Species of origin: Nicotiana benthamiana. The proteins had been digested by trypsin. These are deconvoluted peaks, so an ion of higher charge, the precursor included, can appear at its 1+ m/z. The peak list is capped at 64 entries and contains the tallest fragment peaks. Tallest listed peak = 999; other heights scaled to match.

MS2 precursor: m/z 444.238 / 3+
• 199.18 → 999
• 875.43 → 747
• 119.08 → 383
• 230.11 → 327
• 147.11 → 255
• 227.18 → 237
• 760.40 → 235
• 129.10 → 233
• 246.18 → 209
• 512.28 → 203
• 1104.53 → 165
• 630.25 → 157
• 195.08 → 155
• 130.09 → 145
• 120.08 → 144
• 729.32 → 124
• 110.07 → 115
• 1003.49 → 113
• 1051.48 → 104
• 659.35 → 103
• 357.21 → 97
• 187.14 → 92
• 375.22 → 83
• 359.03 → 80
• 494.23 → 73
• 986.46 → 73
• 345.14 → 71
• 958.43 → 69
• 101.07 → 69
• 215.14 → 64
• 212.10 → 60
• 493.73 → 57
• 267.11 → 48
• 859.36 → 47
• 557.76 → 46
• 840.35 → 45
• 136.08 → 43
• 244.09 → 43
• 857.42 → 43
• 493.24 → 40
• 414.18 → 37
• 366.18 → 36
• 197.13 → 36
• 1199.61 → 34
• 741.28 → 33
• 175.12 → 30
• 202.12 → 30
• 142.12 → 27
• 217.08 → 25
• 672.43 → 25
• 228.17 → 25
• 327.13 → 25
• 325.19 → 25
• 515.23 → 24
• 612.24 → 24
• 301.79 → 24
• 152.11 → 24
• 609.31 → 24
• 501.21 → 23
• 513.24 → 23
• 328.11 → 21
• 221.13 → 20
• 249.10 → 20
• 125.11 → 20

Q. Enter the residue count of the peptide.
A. Its length is 11 residues.

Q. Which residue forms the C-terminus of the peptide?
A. K, lysine.

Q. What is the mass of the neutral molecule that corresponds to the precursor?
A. (m/z − 1.00728) × 3 = 1329.692 Da.

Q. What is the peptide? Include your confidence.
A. LLTQDTFHEVK (firm, 99%)

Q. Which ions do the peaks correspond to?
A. 199.18 = a2 | 875.43 = y7 | 230.11 = internal-TQ | 147.11 = y1 | 227.18 = b2 | 760.40 = y6 | 129.10 = y1-18 | 246.18 = y2 | 512.28 = y4 | 1104.53 = y9 | 130.09 = y1-17 | 120.08 = Imm-F | 110.07 = Imm-H | 1003.49 = y8 | 659.35 = y5 | 357.21 = y3-18 | 187.14 = internal-LT-28 | 375.22 = y3 | 986.46 = y8-17 | 345.14 = internal-TQD | 101.07 = Imm-Q | 215.14 = internal-LT | 212.10 = internal-TQ-18 | 493.73 = y8-17^2 | 267.11 = internal-HE | 244.09 = internal-QD | 857.42 = y7-18 | 493.24 = y8-18^2 | 414.18 = internal-FHE | 366.18 = internal-HEV | 197.13 = internal-LT-18 | 1199.61 = y10-18 | 202.12 = internal-TQ-28 | 217.08 = internal-DT | 228.17 = y2-18 | 327.13 = internal-TQD-18 | 515.23 = internal-TFHE | 609.31 = y10^2 | 501.21 = internal-DTFH | 249.10 = internal-HE-18